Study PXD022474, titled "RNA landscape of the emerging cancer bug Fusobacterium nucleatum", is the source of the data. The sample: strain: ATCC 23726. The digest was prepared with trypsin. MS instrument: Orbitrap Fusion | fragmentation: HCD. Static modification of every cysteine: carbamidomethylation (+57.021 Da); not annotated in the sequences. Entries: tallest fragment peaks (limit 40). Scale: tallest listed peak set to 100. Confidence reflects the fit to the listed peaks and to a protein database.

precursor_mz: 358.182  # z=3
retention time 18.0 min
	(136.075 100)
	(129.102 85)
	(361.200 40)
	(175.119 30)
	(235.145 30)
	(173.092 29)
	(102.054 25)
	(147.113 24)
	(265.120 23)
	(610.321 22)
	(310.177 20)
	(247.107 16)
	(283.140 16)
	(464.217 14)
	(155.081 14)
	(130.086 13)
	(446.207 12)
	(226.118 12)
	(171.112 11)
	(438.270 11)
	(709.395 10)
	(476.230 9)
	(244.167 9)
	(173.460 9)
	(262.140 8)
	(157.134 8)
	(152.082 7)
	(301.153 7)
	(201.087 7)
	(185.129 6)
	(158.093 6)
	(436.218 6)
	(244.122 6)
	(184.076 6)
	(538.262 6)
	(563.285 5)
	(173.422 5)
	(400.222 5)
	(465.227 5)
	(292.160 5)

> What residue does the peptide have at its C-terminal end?
K, lysine.

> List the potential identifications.
1. AEYVGDKYK (99%)

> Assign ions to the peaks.
147.113 (y1), 310.177 (y2), 438.270 (y3), 610.321 (y5), 709.395 (y6), 201.087 (b2), 129.102 (y1-H2O), 130.086 (y1-NH3), 173.092 (a2), 301.153 (internal GDK), 400.222 (internal VGDK), 464.217 (internal GDKY), 102.054 (imm. E), 136.075 (imm. Y)